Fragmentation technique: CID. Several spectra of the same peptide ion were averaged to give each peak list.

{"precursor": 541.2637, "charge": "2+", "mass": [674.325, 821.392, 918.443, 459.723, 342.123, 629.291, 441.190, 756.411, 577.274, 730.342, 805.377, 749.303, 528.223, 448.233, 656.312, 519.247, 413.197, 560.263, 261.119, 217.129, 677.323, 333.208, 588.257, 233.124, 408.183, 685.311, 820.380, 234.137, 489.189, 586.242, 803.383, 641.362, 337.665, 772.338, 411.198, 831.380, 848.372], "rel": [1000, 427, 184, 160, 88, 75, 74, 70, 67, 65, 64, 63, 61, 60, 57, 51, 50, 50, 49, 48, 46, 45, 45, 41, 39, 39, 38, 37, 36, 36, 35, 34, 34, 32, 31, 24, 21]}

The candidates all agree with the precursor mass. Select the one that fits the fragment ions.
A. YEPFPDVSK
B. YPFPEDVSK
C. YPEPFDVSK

Pick B, YPFPEDVSK. Count the b and y ions that match: 7 for A, 13 for B and 10 for C.

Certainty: 0.99
Fragment ions:
* 233.12 = a2
* 261.12 = b2
* 333.21 = y3
* 337.67 = y6++
* 342.12 = int PED
* 408.18 = b3
* 411.20 = y7++
* 441.19 = int PEDV
* 448.23 = y4
* 459.72 = y8++
* 489.19 = int FPED
* 528.22 = int PEDVS
* 577.27 = y5
* 586.24 = int PFPED
* 656.31 = y6-H2O
* 674.33 = y6
* 685.31 = int PFPEDV
* 749.30 = b6
* 803.38 = y7-H2O
* 820.38 = a7
* 821.39 = y7
* 848.37 = b7
* 918.44 = y8